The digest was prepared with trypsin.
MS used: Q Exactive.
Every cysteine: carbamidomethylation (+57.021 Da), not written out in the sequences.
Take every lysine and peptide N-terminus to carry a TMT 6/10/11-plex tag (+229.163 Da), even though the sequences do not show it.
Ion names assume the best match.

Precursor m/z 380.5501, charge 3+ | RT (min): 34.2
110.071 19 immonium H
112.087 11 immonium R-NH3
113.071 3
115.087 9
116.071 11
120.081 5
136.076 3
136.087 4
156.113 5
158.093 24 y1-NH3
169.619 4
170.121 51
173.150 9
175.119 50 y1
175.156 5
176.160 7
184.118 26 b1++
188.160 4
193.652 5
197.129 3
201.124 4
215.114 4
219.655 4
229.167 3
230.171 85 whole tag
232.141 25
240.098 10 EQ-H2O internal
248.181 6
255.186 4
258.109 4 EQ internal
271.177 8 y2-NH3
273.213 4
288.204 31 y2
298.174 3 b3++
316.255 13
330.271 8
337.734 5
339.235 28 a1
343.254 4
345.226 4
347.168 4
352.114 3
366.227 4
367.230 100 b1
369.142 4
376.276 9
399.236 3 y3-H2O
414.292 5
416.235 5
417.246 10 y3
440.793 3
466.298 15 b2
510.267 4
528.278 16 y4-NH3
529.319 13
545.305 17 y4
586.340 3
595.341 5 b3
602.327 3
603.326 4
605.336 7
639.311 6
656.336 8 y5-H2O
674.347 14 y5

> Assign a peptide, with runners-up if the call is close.
HVEQELR [99%]

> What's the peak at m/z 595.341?
At m/z 595.341 the ion is b3, which denotes the first 3 residues (HVE), charge 1+.

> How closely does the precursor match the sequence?
Calculated m/z: 380.5505; error: -1.1 ppm.